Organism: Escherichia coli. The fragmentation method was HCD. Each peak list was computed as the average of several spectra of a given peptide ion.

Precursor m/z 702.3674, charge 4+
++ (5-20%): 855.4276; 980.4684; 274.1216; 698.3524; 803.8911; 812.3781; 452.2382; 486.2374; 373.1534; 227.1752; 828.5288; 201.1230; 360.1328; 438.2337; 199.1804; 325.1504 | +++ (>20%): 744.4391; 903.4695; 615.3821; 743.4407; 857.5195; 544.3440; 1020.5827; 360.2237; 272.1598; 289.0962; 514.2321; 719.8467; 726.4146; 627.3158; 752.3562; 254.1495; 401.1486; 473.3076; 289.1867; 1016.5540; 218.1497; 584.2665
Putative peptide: LAPDGMLLDIKPEGGDPALC(cam)QAALAAAK
ID confidence: 90%
Chemical formula: C122H204N32O39S2
Explained intensity: 61%
Source protein: Tol-Pal system protein TolA (tolA, P19934)
Position in protein: 369-396
Organism: Escherichia coli
Order taken from the database: L1-L7, L8-A18, A27-K28
Identified fragments:
  199.1804 internal LL-CO
  201.1230 y2-NH3
  218.1497 y2
  227.1752 internal LL
  272.1598 y3-NH3
  274.1216 internal LC(cam)
  289.0962 internal C(cam)Q
  289.1867 y3
  360.1328 internal C(cam)QA
  360.2237 y4
  401.1486 internal PDGM
  452.2382 y9++
  473.3076 y5
  514.2321 internal PDGML
  544.3440 y6
  615.3821 y7
  627.3158 internal PDGMLL
  698.3524 b7
  726.4146 y8-NH3
  743.4407 y8
  903.4695 y9
  1016.5540 y10